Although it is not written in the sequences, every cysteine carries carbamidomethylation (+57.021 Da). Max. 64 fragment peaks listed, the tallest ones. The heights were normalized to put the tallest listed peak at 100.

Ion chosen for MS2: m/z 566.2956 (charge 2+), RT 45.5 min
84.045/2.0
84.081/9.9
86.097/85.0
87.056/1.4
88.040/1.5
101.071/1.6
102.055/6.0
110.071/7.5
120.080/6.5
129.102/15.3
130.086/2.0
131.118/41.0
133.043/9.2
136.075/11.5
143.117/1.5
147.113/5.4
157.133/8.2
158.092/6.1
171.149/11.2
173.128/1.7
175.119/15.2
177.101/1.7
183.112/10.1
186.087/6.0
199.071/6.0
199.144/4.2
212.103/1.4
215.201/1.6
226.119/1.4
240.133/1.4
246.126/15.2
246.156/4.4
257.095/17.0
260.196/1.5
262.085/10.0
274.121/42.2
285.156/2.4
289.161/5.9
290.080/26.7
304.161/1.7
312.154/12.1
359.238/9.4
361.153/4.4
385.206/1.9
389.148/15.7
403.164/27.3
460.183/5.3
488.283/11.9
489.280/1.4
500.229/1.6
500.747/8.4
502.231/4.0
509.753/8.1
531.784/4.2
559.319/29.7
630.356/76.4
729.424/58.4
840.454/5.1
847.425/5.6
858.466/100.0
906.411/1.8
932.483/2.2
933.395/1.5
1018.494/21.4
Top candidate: ICEVAAELAR (firm, 99%)
Mods: only the fixed ones
Precursor mass error: +1.1 ppm
Backbone bonds with an ion: 9 of 9
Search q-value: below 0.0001
Protein match: TOG domain-containing protein (100114314, A0A7M7G908)
Taxon: Nasonia vitripennis
Order not shown by the fragments: none
Interpreted peaks: immonium E-18 = 84.045 | immonium L/I = 86.097 | immonium E = 102.055 | immonium C(cam) = 133.043 | y(1)-17 = 158.092 | y(1) = 175.119 | a(2) = 246.126 | y(2) = 246.156 | internal CE-28 = 262.085 | b(2) = 274.121 | internal CE = 290.080 | y(3) = 359.238 | internal AAEL = 385.206 | internal CEV = 389.148 | b(3) = 403.164 | internal CEVA = 460.183 | y(4) = 488.283 | y(9)-18^2 = 500.747 | b(4) = 502.231 | y(9)^2 = 509.753 | y(5) = 559.319 | y(6) = 630.356 | y(7) = 729.424 | y(8)-18 = 840.454 | y(8) = 858.466 | y(9) = 1018.494

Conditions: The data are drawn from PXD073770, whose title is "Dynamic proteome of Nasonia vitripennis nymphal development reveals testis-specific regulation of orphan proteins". Sample source (organism): Nasonia vitripennis. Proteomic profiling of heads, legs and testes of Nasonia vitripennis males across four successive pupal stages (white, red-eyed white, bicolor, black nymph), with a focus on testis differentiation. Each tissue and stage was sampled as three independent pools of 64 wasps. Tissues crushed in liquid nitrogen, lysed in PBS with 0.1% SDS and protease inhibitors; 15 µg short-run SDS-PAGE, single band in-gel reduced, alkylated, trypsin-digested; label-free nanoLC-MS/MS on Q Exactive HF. Proteins were subjected to digestion with trypsin. Measured on Q Exactive HF.